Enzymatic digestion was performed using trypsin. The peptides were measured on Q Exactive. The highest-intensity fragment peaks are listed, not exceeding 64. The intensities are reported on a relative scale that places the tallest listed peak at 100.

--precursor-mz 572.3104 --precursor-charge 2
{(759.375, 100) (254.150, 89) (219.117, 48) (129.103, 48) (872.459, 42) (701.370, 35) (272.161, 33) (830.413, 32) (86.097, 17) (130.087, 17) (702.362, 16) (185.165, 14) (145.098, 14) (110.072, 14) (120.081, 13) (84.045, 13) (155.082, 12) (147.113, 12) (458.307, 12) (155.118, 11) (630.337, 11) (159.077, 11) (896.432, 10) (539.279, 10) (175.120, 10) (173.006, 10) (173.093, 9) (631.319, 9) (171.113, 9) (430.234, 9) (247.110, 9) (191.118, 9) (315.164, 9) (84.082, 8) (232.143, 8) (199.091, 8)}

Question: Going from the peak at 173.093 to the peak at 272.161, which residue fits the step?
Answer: Here the gap is 99.068, a match for valine (V) with its residue mass of 99.068.

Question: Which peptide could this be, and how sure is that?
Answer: ATVIGANNQAGK (0.99)

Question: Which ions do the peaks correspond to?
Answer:
759.375 y8
254.150 b3-H2O
129.103 y1-H2O
872.459 y9
272.161 b3
86.097 imm. L/I
130.087 y1-NH3
702.362 y7
145.098 a2
84.045 imm. Q-NH3
155.082 b2-H2O
147.113 y1
173.093 b2
631.319 y6
171.113 int(IG)
84.082 imm. K-NH3